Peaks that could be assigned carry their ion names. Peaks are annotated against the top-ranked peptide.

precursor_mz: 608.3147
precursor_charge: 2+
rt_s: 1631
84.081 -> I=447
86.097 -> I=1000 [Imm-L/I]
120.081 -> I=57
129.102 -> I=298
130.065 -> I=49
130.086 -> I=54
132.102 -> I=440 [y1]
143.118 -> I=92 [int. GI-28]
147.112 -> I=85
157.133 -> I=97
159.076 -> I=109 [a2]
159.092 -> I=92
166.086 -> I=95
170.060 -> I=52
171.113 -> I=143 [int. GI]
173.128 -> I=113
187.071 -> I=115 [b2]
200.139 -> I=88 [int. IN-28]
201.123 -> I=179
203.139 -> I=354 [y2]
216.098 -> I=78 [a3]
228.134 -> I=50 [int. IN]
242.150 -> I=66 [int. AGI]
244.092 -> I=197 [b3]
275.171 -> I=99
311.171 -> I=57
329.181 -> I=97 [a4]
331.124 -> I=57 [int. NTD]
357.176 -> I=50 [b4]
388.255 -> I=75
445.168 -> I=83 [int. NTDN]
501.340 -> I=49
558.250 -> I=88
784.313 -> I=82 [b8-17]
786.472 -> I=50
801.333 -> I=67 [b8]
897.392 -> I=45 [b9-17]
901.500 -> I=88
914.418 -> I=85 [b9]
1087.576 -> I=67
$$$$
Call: DAGINTDNIVAL (0.99)
Calculated mass: 1214.6143 Da
Mass error: +0.5 ppm
Explained intensity: 60%
Observed mass: 1214.615 Da
Order not fixed by the main ion series: D1-A2, N5-N8

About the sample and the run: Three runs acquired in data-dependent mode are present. The enzyme used for digestion was trypsin. MS/MS fragmentation: HCD.